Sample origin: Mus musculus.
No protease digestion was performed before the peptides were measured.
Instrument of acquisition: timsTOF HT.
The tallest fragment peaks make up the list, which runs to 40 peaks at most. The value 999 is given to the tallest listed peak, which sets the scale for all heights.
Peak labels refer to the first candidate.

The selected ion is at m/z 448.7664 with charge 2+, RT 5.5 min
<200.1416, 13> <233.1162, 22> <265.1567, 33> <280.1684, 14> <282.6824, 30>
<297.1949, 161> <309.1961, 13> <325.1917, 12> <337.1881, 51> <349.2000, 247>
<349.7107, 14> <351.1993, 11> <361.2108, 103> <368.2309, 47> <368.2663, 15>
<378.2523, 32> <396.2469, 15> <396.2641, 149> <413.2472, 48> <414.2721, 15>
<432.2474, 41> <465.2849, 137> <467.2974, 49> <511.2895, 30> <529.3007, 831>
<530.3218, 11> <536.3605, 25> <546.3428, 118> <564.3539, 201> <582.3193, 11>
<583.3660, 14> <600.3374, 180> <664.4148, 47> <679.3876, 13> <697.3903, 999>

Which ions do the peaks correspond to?
y2 (233.1162), y3 (361.2108), y4 (432.2474), y5 (529.3007), y5^2 (265.1567), y6 (600.3374), y7 (697.3903), y7^2 (349.2000), y8^2 (413.2472), b2 (200.1416), b3 (297.1949), b4 (368.2309), b5 (465.2849), b7 (664.4148), y5-H2O (511.2895), y7-H2O (679.3876), b3-NH3 (280.1684), b4-NH3 (351.1993), int. PAPA (337.1881), int. PAKV (396.2641), int. PAPAKV (564.3539)

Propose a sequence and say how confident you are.
AKPAPAKVD, 99%

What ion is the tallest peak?
The ion at m/z 697.3903 is y7, corresponding to the last 7 residues (PAPAKVD), charge 1+.

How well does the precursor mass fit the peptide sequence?
We calculate m/z 448.7636, so the error is +6.2 ppm.

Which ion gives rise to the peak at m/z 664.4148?
The signal at m/z 664.4148 corresponds to b7, namely the first 7 residues (AKPAPAK), charge 1+.

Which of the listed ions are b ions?
b2, b3, b4, b5 and b7.